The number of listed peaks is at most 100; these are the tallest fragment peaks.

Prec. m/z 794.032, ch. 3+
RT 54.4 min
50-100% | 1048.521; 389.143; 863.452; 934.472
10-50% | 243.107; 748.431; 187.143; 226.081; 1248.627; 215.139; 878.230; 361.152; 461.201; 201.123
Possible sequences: {"QNYMSMTFETVNADGSIKSEK": "fairly high"}
Elemental formula: C100H158N26O37S2
Bond coverage: 6 of 20
From protein: Fatty acid synthase subunit beta (ASPBRDRAFT_194025, A0A1L9UV02)
Organism: Aspergillus brasiliensis
Observed mass: 2379.074 Da
Order taken from the database: Q1-N2, Y3-E9, T10-V11, G15-K21
Fragment ions: 1048.521 is y10; 389.143 is b3-NH3; 863.452 is y8; 934.472 is y9; 243.107 is b2; 748.431 is y7; 226.081 is b2-NH3; 1248.627 is y12; 201.123 is internal TV

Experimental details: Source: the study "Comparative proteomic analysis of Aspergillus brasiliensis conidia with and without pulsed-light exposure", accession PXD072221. Species of origin: Aspergillus brasiliensis CBS 101740. Sample conditions: strain: CBS 101740; material: conidia; treatment: untreated control; dose: 0 J/cm2. The protease here was trypsin. Spectrometer: Q Exactive HF.